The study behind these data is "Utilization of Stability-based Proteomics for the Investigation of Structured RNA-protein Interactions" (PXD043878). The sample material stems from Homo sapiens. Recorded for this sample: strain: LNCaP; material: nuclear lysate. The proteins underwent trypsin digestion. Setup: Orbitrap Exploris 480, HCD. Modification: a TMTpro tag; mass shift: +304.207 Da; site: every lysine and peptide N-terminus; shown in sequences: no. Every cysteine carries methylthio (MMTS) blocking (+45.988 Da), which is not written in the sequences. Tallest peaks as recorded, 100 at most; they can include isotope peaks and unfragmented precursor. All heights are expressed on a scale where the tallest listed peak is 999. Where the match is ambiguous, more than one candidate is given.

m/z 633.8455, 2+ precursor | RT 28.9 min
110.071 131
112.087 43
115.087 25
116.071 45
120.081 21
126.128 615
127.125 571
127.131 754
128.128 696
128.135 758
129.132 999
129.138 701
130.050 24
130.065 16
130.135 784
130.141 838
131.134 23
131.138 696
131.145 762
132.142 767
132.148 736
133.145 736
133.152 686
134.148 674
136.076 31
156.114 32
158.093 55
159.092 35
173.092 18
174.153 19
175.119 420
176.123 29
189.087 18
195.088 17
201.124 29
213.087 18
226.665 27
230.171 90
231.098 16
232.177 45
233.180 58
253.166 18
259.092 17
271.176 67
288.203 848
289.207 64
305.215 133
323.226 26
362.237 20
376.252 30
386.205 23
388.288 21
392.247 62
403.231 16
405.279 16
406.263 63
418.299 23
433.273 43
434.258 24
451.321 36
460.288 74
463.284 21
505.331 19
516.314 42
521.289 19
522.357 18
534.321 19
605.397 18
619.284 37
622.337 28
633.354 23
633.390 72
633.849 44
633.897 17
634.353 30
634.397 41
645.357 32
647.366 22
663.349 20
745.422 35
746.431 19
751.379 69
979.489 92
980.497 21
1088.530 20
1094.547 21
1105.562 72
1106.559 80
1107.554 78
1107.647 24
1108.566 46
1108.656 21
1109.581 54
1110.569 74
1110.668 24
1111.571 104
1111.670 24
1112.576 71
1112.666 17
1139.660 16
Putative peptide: STEELDIR
Reliability: very high
Mods: only the fixed ones; Elemental formula: C47[13C]7H92N12[15N]2O20; Monoisotopic mass: 1265.6788 Da; Error: -1.8 ppm; Explained intensity: 86%; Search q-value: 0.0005; Source protein: E3 ubiquitin-protein ligase BRE1A (RNF20, Q5VTR2); Location: 42-49; Specificity: one end was not made by the enzyme
Fragment assignments: R-NH3 immonium 112.087, reporter ion 126.128, reporter ion 127.125, reporter ion 127.131, reporter ion 128.128, reporter ion 128.135, reporter ion 129.132, reporter ion 129.138, reporter ion 130.135, reporter ion 130.141, reporter ion 131.134, reporter ion 131.138, reporter ion 131.145, reporter ion 132.142, reporter ion 132.148, reporter ion 133.145, reporter ion 133.152, reporter ion 134.148, y1-NH3 158.093, y1 175.119, y1 isotope 176.123, int TE-H2O 213.087, int TE 231.098, int EE 259.092, y2-NH3 271.176, y2 288.203, y2 isotope 289.207, cleaved tag 305.215, y3-NH3 386.205, b1 392.247, y3 403.231, y4 516.314, b3 622.337, p++ 633.849, p++ isotope 634.353, y5 645.357, b4 751.379, b6 979.489, b6 isotope 980.497